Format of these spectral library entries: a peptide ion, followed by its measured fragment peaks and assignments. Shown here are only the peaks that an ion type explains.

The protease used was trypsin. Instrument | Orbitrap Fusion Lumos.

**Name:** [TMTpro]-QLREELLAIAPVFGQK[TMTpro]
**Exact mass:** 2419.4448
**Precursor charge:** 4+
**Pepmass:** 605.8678
120.0804 [271] (imm F)
169.1330 [93] (internal PV-CO)
197.1280 [83] (internal PV)
205.0962 [25] (internal FG)
281.6791 [60] (y2-NH3²⁺)
305.2139 [43] (intact tag)
344.1965 [25] (internal PVF)
383.7242 [29] (y4-NH3²⁺)
392.2373 [45] (y4²⁺)
401.2193 [21] (internal PVFG)
451.3185 [446] (y1)
480.7738 [35] (b5²⁺)
537.3159 [66] (b6²⁺)
561.3669 [36] (y2-H2O)
562.3502 [48] (y2-NH3)
579.3759 [161] (y2)
593.8587 [283] (b7²⁺)
629.3762 [999] (b8²⁺)
636.3984 [339] (y3)
685.9182 [618] (b9²⁺)
721.4366 [759] (b10²⁺)
783.4684 [205] (y4)
819.5004 [33] (b12²⁺)
820.0010 [56] (b12²⁺ iso1)
1229.7551 [32] (a8)
1257.7448 [75] (b8)
1258.7444 [80] (b8 iso1)
1441.8610 [54] (b10)
Probability correct: 0.99

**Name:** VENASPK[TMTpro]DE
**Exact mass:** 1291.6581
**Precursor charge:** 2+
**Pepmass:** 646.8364
158.0921 [39] (internal NA-CO)
186.0870 [104] (internal NA)
201.1231 [123] (a2)
226.0820 [39] (internal EN-H2O)
229.1179 [190] (b2)
244.0923 [55] (internal EN)
255.1085 [45] (internal NAS-H2O)
263.0867 [32] (y2)
273.1188 [42] (internal NAS)
297.1184 [44] (internal ENA-H2O)
315.1294 [52] (internal ENA)
343.1606 [224] (b3)
386.2031 [37] (a4)
396.7247 [174] (y4²⁺)
402.1608 [16] (internal ENAS)
414.1981 [61] (b4)
431.2363 [28] (y5-H2O²⁺)
440.2407 [55] (y5²⁺)
483.2190 [26] (b5-H2O)
484.2026 [21] (b5-NH3)
501.2285 [22] (b5)
502.3666 [17] (internal PK[TMTpro]-CO)
530.3627 [70] (internal PK[TMTpro])
548.3333 [18] (internal K[TMTpro]D)
599.3844 [12] (internal SPK[TMTpro]-H2O)
617.3954 [43] (internal SPK[TMTpro])
688.4321 [11] (internal ASPK[TMTpro])
695.3900 [119] (y3)
732.4210 [53] (internal SPK[TMTpro]D)
774.4307 [44] (y4-H2O)
792.4421 [999] (y4)
861.4640 [32] (y5-H2O)
879.4741 [316] (y5)
932.4986 [15] (y6-H2O)
950.5106 [75] (y6)
1047.5280 [14] (y7-NH3)
1064.5532 [52] (y7)
Probability correct: 0.99